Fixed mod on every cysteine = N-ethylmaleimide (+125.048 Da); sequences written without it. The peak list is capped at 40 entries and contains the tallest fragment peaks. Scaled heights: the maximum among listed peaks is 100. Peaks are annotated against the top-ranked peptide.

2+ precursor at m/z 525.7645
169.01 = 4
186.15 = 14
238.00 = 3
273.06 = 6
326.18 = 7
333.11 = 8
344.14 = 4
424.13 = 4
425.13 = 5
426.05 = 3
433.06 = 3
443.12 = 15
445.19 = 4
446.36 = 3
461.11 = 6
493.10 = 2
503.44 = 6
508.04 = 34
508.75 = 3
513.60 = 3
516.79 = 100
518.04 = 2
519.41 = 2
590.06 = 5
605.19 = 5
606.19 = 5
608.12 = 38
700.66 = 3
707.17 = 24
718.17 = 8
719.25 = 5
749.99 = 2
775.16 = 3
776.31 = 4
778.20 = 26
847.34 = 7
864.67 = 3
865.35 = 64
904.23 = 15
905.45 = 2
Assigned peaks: 333.11: y3; 461.11: y4; 608.12: y5; 707.17: y6; 778.20: y7; 865.35: y8; 433.06: y8++; 186.15: b2; 273.06: b3; 344.14: b4; 443.12: b5; 718.17: b7; 775.16: b8; 904.23: b9; 847.34: y8-H2O; 169.01: b2-NH3; 326.18: b4-H2O; 425.13: b5-H2O; 516.79: p-H2O++; 719.25: b7 isotope
Leading candidate: GQSAVFQGEK (prob. 99%)
Modified residues: none
Formula: C45H71N13O16
Monoisotopic mass: 1049.5142 Da
Mass error: +0.3 ppm
Intensity explained: 79%
Bonds covered: 8 of 9
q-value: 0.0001
Observed mass: 1049.514 Da
Order not shown by the fragments: G1-Q2

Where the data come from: Proteins were digested with trypsin. Instrument: Orbitrap Fusion Lumos (fragmentation by CID). Fragment m/z values are accurate only to about 0.5.